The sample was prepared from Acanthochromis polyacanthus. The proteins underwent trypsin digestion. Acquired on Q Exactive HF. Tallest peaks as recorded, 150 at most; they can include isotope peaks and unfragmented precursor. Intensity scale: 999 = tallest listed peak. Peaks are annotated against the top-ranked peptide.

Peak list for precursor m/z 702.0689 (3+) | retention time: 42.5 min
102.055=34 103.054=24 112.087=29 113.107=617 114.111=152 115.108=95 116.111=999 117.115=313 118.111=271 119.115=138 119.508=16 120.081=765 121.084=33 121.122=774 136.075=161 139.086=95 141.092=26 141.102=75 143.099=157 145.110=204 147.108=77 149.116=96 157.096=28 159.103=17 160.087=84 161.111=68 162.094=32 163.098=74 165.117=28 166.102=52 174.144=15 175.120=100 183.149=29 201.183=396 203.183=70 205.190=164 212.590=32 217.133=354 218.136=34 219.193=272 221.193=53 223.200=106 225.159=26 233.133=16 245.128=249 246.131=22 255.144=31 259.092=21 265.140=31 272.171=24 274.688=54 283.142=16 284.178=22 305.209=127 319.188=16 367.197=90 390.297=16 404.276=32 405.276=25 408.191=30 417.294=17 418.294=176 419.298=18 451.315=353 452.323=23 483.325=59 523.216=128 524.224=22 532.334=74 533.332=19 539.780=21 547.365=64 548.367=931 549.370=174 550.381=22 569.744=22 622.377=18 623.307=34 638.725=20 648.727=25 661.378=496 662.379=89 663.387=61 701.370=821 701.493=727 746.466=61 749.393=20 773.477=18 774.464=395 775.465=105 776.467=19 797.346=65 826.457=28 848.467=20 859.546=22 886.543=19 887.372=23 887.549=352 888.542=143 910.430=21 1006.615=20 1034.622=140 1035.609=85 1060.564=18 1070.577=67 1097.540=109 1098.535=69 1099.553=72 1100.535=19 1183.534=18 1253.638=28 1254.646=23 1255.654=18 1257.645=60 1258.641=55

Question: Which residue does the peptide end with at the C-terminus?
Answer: The residue is lysine (K).

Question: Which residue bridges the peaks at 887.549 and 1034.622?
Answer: The separation is 147.073, consistent with phenylalanine (F) at residue mass 147.068.

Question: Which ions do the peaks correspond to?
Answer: 116.111: reporter ion, 548.367: y2, 121.122: reporter ion, 113.107: reporter ion, 661.378: b3, 774.464: b4, 217.133: FP-CO internal, 451.315: y1, 887.549: b5, 117.115: reporter ion, 118.111: reporter ion, 245.128: FP internal, 418.294: b1, 549.370: y2 isotope, 136.075: immonium Y, 114.111: reporter ion, 1034.622: b6, 119.115: reporter ion, 523.216: PFYD internal, 305.209: intact tag, 775.465: b4 isotope, 115.108: reporter ion, 662.379: b3 isotope, 532.334: b2, 1070.577: y6, 746.466: a4, 663.387: b3 2nd isotope, 274.688: y2++, 218.136: FP-CO internal isotope, 102.055: immonium E, 408.191: PFY internal, 826.457: y4, 452.323: y1 isotope, 859.546: a5, 524.224: PFYD internal isotope, 246.131: FP internal isotope, 1006.615: a6, 533.332: b2 isotope, 776.467: b4 2nd isotope, 419.298: b1 isotope, 390.297: a1

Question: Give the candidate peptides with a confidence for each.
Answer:
  [iTRAQ8plex]-LNEILFPFYDPK[iTRAQ8plex] (almost certain, 99%)

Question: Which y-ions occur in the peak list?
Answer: y1, y2, y4 and y6.